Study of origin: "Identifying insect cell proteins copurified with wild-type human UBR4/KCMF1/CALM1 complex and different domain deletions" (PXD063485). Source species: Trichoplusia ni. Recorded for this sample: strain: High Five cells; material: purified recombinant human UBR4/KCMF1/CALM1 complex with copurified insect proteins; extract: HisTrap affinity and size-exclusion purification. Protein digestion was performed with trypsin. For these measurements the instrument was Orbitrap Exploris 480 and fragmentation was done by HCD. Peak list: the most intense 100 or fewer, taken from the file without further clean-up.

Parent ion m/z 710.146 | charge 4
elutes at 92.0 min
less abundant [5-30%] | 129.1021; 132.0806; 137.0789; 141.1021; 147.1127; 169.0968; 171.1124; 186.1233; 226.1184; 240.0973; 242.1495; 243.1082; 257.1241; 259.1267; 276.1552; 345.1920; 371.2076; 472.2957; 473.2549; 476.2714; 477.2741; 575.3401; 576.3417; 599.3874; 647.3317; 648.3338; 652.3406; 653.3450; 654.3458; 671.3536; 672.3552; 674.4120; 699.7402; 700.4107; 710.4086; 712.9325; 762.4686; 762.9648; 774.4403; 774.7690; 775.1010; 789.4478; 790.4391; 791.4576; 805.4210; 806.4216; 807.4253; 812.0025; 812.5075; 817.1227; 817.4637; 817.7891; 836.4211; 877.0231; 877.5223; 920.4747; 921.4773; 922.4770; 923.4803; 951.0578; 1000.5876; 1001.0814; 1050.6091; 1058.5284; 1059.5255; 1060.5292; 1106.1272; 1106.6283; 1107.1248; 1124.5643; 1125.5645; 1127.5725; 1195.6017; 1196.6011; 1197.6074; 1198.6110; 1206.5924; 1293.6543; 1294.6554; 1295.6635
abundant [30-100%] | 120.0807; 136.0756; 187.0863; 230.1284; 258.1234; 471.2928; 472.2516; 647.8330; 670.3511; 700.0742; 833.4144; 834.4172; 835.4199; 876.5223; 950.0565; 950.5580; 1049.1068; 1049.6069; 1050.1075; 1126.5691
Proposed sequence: AWLQQNPTFEVVRPGTLSTIKPAVGK
Match probability: 0.99
Modified residues: none
Explained intensity: 37%
From protein: Death-inducer obliterator 1 (LOC113501928, A0A7E5WEA6)
Order not shown by the fragments: A1-W2, R13-I20, P22-G25
Peaks accounted for: 147.11 y1, 471.29 y5, 599.39 y6, 712.93 y14(2+), 762.47 y15(2+), 812.00 y16(2+), 876.52 y17(2+), 950.06 y18(2+), 1000.59 y19(2+), 1049.11 y20(2+), 699.74 y20(3+), 1106.13 y21(2+), 258.12 b2, 371.21 b3, 129.10 y1-18, 186.12 y2-18, 230.13 a2, 120.08 immonium F, 259.13 b2 M+1, 472.30 y5 M+1, 700.07 y20(3+) M+1, 700.41 y20(3+) M+2, 762.96 y15(2+) M+1, 812.51 y16(2+) M+1, 877.02 y17(2+) M+1, 877.52 y17(2+) M+2, 950.56 y18(2+) M+1, 951.06 y18(2+) M+2, 1001.08 y19(2+) M+1, 1049.61 y20(2+) M+1, 1050.11 y20(2+) M+2, 1050.61 y20(2+) M+3, 1106.63 y21(2+) M+1, 1107.12 y21(2+) M+2